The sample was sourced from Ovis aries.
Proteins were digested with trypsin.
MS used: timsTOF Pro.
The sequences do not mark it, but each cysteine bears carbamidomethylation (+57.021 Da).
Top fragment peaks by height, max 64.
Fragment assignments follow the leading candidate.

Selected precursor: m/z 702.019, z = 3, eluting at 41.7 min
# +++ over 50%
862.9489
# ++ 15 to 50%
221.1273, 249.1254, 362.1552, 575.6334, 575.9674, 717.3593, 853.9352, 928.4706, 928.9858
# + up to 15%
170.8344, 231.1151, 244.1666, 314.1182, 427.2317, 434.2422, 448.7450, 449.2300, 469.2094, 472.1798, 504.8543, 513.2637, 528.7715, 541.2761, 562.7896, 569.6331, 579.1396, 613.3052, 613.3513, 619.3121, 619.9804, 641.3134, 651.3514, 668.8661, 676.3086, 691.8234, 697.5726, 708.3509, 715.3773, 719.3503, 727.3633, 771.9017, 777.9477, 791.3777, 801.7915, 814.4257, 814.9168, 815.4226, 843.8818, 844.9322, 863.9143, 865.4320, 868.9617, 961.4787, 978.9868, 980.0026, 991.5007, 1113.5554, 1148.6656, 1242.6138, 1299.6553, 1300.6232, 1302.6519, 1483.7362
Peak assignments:
y2 +PK	244.1666
y6	717.3593
y9++ +PEL	528.7715
y10 +G	1113.5554
y11 +E	1242.6138
y15++	814.4257
y16++ +P	862.9489
y16+++	575.6334
y17++ +M	928.4706
y17+++	619.3121
y18++ +T	978.9868
b2 +FT	249.1254
b9	991.5007
y12-H2O++	641.3134
y16-H2O++	853.9352
b2-H2O	231.1151
b3-H2O	362.1552
a2	221.1273
y16+++ isotope	575.9674
Possible sequences: {"FTMPSLKGEGPELDMNLPK": "99%"}
Modifications: none
Formula: C93H150N22O29S2
Theoretical neutral mass: 2103.0380 Da
Matched intensity: 49%
Bond coverage: 9 of 18
Neutral mass: 2103.035 Da
Order taken from the database: S5-G8, P11-L13, D14-L17, P18-K19